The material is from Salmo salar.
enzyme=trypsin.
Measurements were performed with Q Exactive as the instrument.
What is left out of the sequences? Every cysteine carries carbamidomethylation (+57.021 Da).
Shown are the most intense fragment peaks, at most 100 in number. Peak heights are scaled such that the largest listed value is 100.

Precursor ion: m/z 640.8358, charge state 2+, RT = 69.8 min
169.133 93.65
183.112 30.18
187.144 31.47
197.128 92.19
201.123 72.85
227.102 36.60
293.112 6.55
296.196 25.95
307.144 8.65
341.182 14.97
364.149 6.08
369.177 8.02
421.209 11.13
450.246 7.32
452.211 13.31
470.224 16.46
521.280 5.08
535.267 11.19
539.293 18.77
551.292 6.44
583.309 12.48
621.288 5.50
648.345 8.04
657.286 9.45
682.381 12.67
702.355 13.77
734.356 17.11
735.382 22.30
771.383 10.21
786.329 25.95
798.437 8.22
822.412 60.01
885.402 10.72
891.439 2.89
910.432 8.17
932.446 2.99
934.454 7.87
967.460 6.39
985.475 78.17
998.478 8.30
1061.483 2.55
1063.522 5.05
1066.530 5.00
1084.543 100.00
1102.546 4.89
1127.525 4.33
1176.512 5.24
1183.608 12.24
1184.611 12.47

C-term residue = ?
Arginine [R].

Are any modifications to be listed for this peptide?
No, there is none to report.

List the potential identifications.
- PVVYSSLSCLR - near certain

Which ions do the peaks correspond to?
a2	169.133
internal SL-H2O	183.112
b2	197.128
internal SL	201.123
b3	296.196
y4	535.267
y10-H2O++	583.309
y5	648.345
y6	735.382
y7	822.412
y8-H2O	967.460
y8	985.475
y9-H2O	1066.530
y9	1084.543
y10	1183.608
y10 isotope	1184.611

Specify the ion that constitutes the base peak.
m/z 1084.543, ion y9, the last 9 residues (VYSSLSCLR), charge 1+.

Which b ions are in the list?
b2 and b3.

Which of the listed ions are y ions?
y4, y5, y6, y7, y8, y9 and y10.